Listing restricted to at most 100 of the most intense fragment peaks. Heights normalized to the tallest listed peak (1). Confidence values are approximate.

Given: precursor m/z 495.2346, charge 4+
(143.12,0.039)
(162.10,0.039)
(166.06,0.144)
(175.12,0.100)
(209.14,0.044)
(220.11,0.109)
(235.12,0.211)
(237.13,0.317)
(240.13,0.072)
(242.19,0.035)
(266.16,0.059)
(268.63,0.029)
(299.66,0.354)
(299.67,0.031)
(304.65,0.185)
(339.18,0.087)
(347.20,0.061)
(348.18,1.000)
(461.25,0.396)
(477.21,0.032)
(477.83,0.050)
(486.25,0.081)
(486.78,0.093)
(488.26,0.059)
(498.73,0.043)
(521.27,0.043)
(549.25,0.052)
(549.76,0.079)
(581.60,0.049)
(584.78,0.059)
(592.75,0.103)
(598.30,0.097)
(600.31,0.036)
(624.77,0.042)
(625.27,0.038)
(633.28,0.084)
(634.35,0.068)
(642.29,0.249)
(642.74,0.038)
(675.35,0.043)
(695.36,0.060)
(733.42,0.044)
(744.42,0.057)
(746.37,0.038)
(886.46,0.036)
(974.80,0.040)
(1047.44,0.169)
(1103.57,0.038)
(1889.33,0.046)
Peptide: VHHKYSETDADPHNATR
Match probability: 0.99
Not ruled out: nothing close
PTMs: none
Elemental formula: C83H124N28O29
Calculated monoisotopic mass: 1976.9089 Da
Precursor mass error: +0.2 ppm
Matched intensity: 62%
Order not fixed by the main ion series: V1-H2, H3-T8, A15-T16
Marked peaks: y1 = 175.12, a2 = 209.14, int PH = 235.12, b2 = 237.13, int HK = 266.16, y5++ = 299.66, y6-H2O++ = 339.18, y3 = 347.20, y6++ = 348.18, y4 = 461.25, y9++ = 498.73, b9++ = 549.25, b10++ = 584.78, y5 = 598.30, b11-H2O++ = 633.28, b11++ = 642.29, y6 = 695.36

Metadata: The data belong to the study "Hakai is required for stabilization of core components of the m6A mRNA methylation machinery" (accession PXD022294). Sample species: Drosophila melanogaster. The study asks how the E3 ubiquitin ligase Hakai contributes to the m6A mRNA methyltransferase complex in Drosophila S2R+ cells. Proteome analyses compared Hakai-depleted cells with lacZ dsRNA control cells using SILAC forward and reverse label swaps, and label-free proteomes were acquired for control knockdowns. Sample conditions: strain: S2R+; material: cells; genotype: control knockdown (lacZ dsRNA). Proteolysis was carried out with trypsin. The peptide ions were fragmented by HCD; the mass spectrometer was Q Exactive Plus.